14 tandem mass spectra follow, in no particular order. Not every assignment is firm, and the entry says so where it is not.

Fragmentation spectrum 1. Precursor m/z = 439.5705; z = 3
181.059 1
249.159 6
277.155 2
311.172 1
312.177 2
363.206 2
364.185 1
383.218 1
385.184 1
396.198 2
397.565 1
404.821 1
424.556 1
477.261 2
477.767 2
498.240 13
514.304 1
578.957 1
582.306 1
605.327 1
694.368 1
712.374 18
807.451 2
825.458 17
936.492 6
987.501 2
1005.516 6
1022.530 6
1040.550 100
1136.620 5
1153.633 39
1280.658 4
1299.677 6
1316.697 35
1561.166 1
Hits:
  YLSQLK(+86.04)DAHR	high
Explained peaks: 312.177 [y2]; 383.218 [y3]; 498.240 [y4]; 712.374 [y5]; 825.458 [y6]; 477.261 [y7++]; 1040.550 [y8]; 1153.633 [y9]; 277.155 [b2]; 364.185 [b3]; 605.327 [b5]; 1005.516 [b8]; 694.368 [y5-H2O]; 807.451 [y6-H2O]; 936.492 [y7-NH3]; 1022.530 [y8-H2O]; 1136.620 [y9-NH3]; 987.501 [b8-H2O]; 249.159 [a2]; 1316.697 [prec]

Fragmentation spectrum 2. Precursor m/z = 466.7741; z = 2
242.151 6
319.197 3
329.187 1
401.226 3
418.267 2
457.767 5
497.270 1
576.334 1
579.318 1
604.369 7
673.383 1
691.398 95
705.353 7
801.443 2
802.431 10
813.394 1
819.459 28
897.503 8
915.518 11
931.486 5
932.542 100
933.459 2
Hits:
  LQSK(+58.01)VTAK	moderate
Explained peaks: 319.197 [y3]; 418.267 [y4]; 604.369 [y5]; 691.398 [y6]; 819.459 [y7]; 242.151 [b2]; 329.187 [b3]; 673.383 [y6-H2O]; 801.443 [y7-H2O]; 802.431 [y7-NH3]; 401.226 [y7-H2O++]; 497.270 [b4-H2O]; 457.767 [prec-H2O++]; 932.542 [prec]

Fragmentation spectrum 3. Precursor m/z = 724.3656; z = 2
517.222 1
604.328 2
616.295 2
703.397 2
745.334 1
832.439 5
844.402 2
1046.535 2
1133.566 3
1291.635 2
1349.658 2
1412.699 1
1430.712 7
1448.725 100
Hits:
  VGGTSDVEVNEK(+86.04)K	high
Explained peaks: 604.328 [y4]; 703.397 [y5]; 832.439 [y6]; 1046.535 [y8]; 1133.566 [y9]; 1291.635 [y11]; 517.222 [b6]; 616.295 [b7]; 745.334 [b8]; 844.402 [b9]

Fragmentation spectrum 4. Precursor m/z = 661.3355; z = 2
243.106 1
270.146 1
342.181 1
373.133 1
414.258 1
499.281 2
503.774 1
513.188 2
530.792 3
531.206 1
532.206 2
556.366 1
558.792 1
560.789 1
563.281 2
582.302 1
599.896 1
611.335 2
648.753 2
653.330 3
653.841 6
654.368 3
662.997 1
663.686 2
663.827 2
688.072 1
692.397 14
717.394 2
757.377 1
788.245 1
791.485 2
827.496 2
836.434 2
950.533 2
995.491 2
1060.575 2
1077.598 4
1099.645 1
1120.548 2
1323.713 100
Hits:
  DEQSAVSMLK(+86.04)K	very low
  DEQSAVSMLKK(+86.04)	very low
Positional isomers that this scan does not fully resolve.
Explained peaks (top candidate): 692.397 [y5]; 791.485 [y6]; 1077.598 [y9]; 373.133 [b3]; 531.206 [b5]; 1060.575 [y9-NH3]; 530.792 [y9-NH3++]; 513.188 [b5-H2O]

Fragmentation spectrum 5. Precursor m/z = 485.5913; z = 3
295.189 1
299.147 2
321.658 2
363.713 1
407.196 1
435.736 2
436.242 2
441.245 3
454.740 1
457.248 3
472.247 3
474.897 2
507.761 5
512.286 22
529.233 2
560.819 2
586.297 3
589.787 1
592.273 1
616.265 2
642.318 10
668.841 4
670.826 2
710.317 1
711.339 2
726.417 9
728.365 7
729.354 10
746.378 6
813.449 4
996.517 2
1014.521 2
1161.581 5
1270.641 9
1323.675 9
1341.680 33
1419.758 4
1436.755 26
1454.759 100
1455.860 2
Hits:
  IARDEGSK(+86.04)AFFK	high
Explained peaks: 441.245 [y3]; 512.286 [y4]; 726.417 [y5]; 363.713 [y5++]; 813.449 [y6]; 435.736 [y7++]; 1270.641 [y10]; 1341.680 [y11]; 642.318 [b6]; 321.658 [b6++]; 729.354 [b7]; 472.247 [b8++]; 1014.521 [b9]; 507.761 [b9++]; 1161.581 [b10]; 1323.675 [y11-H2O]; 711.339 [b7-H2O]; 996.517 [b9-H2O]; 1454.759 [prec]

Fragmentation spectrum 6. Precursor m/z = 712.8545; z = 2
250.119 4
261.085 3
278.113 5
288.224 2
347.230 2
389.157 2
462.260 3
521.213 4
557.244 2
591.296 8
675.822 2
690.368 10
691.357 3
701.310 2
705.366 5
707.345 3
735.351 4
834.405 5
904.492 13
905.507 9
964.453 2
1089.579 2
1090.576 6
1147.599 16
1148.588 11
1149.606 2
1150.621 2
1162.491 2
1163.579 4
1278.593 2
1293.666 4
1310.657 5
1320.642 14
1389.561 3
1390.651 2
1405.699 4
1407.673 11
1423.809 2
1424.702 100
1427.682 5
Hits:
  NYGWK(+86.04)VEDTVK	high
Explained peaks: 347.230 [y3]; 462.260 [y4]; 591.296 [y5]; 690.368 [y6]; 904.492 [y7]; 1090.576 [y8]; 1147.599 [y9]; 1310.657 [y10]; 278.113 [b2]; 521.213 [b4]; 735.351 [b5]; 834.405 [b6]; 1278.593 [b10]; 261.085 [b2-NH3]; 1162.491 [b9-NH3]; 250.119 [a2]; 707.345 [a5]; 1424.702 [prec]

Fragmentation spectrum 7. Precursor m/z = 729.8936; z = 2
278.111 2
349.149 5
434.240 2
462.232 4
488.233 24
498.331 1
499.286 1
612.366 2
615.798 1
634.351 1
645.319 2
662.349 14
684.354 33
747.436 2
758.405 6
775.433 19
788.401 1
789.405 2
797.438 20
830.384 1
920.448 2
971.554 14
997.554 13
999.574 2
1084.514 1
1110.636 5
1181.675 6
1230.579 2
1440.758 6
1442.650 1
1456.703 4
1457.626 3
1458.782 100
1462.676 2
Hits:
  YNALK(+72.02)IPVPEDK	high
Explained peaks: 488.233 [y4]; 684.354 [y6]; 797.438 [y7]; 997.554 [y8]; 499.286 [y8++]; 1110.636 [y9]; 1181.675 [y10]; 278.111 [b2]; 349.149 [b3]; 462.232 [b4]; 662.349 [b5]; 775.433 [b6]; 971.554 [b8]; 645.319 [b5-NH3]; 758.405 [b6-NH3]; 434.240 [a4]; 634.351 [a5]; 747.436 [a6]; 1458.782 [prec]; 498.331 [int(ALK(+72.02)I)]

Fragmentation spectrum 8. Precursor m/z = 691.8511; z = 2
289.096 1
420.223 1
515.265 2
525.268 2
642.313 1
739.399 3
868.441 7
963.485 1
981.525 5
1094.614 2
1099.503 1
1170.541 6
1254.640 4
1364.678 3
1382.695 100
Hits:
  GAC(+57.02)LLEK(+86.04)YSQK	high
Explained peaks: 525.268 [y4]; 739.399 [y5]; 868.441 [y6]; 981.525 [y7]; 1094.614 [y8]; 1254.640 [y9]; 289.096 [b3]; 515.265 [b5]; 1382.695 [prec]

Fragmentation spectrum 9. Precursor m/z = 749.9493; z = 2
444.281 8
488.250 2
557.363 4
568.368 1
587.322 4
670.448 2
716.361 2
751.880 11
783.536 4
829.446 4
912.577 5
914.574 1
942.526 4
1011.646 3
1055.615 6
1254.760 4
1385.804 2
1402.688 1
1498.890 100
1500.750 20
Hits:
  LMDKVELLLPK(+72.02)K	high
Explained peaks: 444.281 [y3]; 557.363 [y4]; 670.448 [y5]; 783.536 [y6]; 912.577 [y7]; 1011.646 [y8]; 1254.760 [y10]; 1385.804 [y11]; 488.250 [b4]; 587.322 [b5]; 716.361 [b6]; 829.446 [b7]; 942.526 [b8]; 1055.615 [b9]; 1498.890 [prec]

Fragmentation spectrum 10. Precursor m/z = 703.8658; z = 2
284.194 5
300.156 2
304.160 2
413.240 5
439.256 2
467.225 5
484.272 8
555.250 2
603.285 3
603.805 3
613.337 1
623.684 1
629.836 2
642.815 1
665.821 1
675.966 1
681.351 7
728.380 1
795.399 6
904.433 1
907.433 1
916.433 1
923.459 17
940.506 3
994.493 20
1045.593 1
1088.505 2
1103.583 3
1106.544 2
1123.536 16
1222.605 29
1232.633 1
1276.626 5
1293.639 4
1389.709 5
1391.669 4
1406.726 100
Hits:
  IAVEAQNK(+86.04)YER	high
Explained peaks: 304.160 [y2]; 467.225 [y3]; 681.351 [y4]; 795.399 [y5]; 923.459 [y6]; 994.493 [y7]; 1123.536 [y8]; 1222.605 [y9]; 1293.639 [y10]; 284.194 [b3]; 413.240 [b4]; 484.272 [b5]; 940.506 [b8]; 1103.583 [b9]; 1232.633 [b10]; 603.285 [y9-NH3++]; 1276.626 [y10-NH3]; 1406.726 [prec]; 300.156 [int(AVE)]

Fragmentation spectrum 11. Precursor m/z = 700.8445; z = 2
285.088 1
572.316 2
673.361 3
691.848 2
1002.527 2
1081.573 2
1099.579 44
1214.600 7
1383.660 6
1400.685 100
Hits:
  WDPDK(+86.04)TGDKPR	high
Explained peaks: 572.316 [y5]; 673.361 [y6]; 1002.527 [y8]; 1099.579 [y9]; 1214.600 [y10]; 1081.573 [y9-H2O]; 691.848 [prec-H2O++]; 1400.685 [prec]

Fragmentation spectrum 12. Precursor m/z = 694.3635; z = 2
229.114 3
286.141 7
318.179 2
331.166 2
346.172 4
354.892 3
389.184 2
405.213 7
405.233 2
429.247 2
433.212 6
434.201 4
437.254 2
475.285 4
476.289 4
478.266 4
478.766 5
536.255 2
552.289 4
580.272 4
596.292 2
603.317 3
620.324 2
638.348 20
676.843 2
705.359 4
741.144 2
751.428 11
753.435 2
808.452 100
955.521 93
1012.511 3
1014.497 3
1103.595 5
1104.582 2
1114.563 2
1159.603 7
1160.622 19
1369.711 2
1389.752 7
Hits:
  DLGFFGIYK(+72.02)GAK	moderate
  DLGFFGIYKGAK(+72.02)	very low
Positional isomers that this scan does not fully resolve.
Explained peaks (top candidate): 475.285 [y4]; 638.348 [y5]; 751.428 [y6]; 808.452 [y7]; 955.521 [y8]; 478.266 [y8++]; 1159.603 [y10]; 229.114 [b2]; 286.141 [b3]; 433.212 [b4]; 580.272 [b5]; 405.213 [a4]; 318.179 [int(LGF)]; 478.766 [y8++ isotope]

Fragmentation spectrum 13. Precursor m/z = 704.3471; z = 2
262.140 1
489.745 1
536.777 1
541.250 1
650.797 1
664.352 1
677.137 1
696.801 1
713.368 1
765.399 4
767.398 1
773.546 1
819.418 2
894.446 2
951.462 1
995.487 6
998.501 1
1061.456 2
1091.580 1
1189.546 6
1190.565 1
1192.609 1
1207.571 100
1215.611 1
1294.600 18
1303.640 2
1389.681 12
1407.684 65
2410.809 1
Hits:
  ISPDTETSK(+86.04)TDK	high
Explained peaks: 262.140 [y2]; 664.352 [y5]; 765.399 [y6]; 894.446 [y7]; 995.487 [y8]; 1207.571 [y10]; 1294.600 [y11]; 1407.684 [prec]

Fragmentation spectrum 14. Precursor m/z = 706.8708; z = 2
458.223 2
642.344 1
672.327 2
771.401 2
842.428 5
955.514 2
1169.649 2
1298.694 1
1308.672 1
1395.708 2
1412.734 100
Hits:
  NEK(+86.04)IAVHC(+57.02)TVR	low
Explained peaks: 672.327 [y5]; 771.401 [y6]; 842.428 [y7]; 955.514 [y8]; 1169.649 [y9]; 1298.694 [y10]; 458.223 [b3]; 642.344 [b5]; 1412.734 [prec]

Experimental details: This one is from Mus musculus. Peptides were produced with trypsin as the protease. Analysis was carried out on timsTOF Pro. Processing: isotope clusters collapsed and converted to charge 1; other peaks left as measured.